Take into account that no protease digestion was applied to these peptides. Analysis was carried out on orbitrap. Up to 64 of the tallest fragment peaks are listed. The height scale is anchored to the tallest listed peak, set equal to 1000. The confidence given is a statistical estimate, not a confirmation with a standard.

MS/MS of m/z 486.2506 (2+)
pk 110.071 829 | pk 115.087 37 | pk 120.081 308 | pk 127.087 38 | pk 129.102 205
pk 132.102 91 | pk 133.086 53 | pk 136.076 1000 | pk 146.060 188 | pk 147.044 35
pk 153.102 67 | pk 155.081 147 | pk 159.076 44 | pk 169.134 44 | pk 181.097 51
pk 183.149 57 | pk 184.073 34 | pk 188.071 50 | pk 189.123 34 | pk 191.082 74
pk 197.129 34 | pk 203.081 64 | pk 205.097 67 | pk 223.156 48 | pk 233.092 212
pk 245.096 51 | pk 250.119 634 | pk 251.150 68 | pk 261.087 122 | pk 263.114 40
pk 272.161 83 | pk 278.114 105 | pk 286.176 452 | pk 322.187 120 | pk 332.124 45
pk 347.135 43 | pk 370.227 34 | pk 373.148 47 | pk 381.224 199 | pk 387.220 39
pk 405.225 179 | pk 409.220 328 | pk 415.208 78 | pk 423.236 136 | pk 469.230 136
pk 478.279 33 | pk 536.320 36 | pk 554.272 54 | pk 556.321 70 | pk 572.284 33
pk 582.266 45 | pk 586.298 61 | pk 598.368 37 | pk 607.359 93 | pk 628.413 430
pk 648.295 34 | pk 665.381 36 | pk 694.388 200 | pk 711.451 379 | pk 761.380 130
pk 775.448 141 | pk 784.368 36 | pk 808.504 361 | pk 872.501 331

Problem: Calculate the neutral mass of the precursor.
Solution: Using (m/z − 1.00728) × 2, the mass is 970.487 Da.

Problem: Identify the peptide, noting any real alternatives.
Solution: NYSAIHPGL
Confidence: 99%
Also possible: none in contention

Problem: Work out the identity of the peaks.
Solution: 110.07 immonium H, 127.09 internal PG-28, 132.10 y1, 136.08 immonium Y, 155.08 internal PG, 159.08 internal SA, 189.12 y2, 223.16 internal IH-28, 250.12 a2, 251.15 internal IH, 261.09 b2-17, 272.16 internal SAI, 278.11 b2, 286.18 y3, 322.19 internal AIH, 347.14 b3-18, 405.23 y4-18, 409.22 internal SAIH, 423.24 y4, 536.32 y5, 607.36 y6, 694.39 y7

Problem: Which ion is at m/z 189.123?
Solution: The peak at m/z 189.123 is assigned to y2, which represents the last 2 residues (GL), charge 1+.

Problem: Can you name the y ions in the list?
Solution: y1, y2, y3, y4, y5, y6 and y7.

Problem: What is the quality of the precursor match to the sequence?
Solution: The theoretical m/z is 486.2509, which gives an error of -0.6 ppm.